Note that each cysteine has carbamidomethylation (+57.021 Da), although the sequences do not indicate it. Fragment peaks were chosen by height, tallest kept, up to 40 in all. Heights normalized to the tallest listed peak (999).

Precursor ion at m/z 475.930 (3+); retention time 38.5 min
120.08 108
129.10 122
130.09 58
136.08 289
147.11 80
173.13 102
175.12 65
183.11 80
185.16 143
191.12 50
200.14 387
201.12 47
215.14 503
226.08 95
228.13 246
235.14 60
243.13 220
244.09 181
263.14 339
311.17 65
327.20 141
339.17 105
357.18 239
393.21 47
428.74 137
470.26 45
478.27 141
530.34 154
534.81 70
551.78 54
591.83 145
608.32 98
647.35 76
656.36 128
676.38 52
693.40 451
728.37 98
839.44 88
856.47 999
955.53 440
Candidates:
1) LENLVYYNRLK picked at isotope +1 0.90
Share of listed intensity explained: 86%; Taxon: Homo sapiens; Measured neutral mass: 1424.768 Da (M+1 peak); Residues the ladder does not order: N8-L10
Peaks accounted for:
120.08 108 none
129.10 122 y1-H2O
130.09 58 y1-NH3
136.08 289 imm Y
147.11 80 y1
173.13 102 none
175.12 65 none
183.11 80 none
185.16 143 none
191.12 50 none
200.14 387 y3-NH3++
201.12 47 none
215.14 503 a2
226.08 95 int EN-H2O
228.13 246 int NL
235.14 60 int VY-CO
243.13 220 b2
244.09 181 int EN
263.14 339 int VY
311.17 65 none
327.20 141 int NLV
339.17 105 b3-H2O
357.18 239 b3
393.21 47 none
428.74 137 y6++
470.26 45 b4
478.27 141 y7++
530.34 154 y4
534.81 70 y8++
551.78 54 none
591.83 145 y9++
608.32 98 none
647.35 76 y10-H2O++
656.36 128 y10++
676.38 52 y5-NH3
693.40 451 y5
728.37 98 none
839.44 88 y6-NH3
856.47 999 y6
955.53 440 y7

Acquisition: Material from Homo sapiens was analysed. The proteins had been digested by trypsin. Ions fragmented via HCD.